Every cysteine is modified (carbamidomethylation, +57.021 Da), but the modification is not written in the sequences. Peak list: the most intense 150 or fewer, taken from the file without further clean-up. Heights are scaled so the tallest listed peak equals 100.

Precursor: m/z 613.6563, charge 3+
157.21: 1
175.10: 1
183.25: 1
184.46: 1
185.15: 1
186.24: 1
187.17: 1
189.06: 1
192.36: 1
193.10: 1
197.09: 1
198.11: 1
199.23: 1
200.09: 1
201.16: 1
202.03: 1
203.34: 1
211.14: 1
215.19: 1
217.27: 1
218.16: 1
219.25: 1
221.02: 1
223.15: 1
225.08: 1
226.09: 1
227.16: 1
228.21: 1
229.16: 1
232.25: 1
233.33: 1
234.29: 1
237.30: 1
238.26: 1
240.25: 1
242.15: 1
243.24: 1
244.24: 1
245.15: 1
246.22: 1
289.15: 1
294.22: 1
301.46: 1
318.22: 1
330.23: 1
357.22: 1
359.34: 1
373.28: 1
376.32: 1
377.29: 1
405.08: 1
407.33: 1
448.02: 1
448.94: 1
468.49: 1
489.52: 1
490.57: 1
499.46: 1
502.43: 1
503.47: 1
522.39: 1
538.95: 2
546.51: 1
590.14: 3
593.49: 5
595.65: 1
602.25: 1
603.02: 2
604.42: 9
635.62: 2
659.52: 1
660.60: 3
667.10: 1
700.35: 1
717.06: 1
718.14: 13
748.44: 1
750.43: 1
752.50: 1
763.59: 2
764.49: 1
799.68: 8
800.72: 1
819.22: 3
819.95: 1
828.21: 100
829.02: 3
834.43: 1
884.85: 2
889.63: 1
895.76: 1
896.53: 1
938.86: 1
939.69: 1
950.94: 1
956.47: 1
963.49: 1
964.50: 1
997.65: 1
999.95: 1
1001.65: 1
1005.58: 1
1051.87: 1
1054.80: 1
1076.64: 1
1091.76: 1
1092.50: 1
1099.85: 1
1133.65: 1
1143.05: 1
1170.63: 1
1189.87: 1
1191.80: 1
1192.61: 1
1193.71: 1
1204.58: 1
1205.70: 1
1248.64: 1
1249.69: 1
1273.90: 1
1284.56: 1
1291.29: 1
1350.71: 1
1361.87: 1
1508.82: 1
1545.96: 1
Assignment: ALGYDIDKEAQIDLFK (confidence 99%)
Monoisotopic mass: 1837.9462 Da | Error: +0.5 ppm | Source protein: 2-isopropylmalate synthase (leuA, A6QIQ3) | Protein positions: 343-358 | Observed mass: 1837.947 Da | Order taken from the database: I6-A10, Q11-K16
Annotated peaks:
828.21	y_14 2+
718.14	y_12 2+
799.68	y_13 2+
819.22	y_14-H2O 2+
660.60	y_11 2+
590.14	y_15 3+
763.59	y_6
764.49	y_6 isotope

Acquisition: The sample under study is from Staphylococcus aureus subsp. aureus str. Newman. Sample details: strain: Newman; material: cells; medium: chemically defined medium without methionine; treatment: methionine addition after methionine deprivation; dose: 10 mM methionine. The protease used was trypsin. Low-resolution MS/MS; allow 0.5 m/z on fragment masses.